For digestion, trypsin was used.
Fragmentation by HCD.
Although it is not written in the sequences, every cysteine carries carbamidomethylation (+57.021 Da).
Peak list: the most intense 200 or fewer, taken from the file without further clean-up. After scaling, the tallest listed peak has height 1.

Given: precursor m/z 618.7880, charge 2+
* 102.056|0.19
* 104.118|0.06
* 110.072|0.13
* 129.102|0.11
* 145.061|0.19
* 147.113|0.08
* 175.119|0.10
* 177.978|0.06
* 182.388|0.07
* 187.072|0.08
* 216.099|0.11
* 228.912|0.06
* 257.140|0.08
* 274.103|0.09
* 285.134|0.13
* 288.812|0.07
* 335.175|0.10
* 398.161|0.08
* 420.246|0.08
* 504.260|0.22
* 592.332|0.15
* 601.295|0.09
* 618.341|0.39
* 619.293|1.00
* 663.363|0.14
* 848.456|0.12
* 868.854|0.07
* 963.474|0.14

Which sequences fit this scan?
1) SGEDGQAATSSVK (0.99)

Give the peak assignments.
102.056 imm E
129.102 y1-18
145.061 b2
147.113 y1
187.072 internal-GE
274.103 b3
420.246 y4
592.332 y6
663.363 y7
848.456 y9
963.474 y10

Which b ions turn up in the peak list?
b2 and b3.

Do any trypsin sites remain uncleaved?
It has none.

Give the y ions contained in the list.
y1, y4, y6, y7, y9 and y10.

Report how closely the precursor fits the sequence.
The deviation from the calculated m/z of 618.7888 is -1.2 ppm.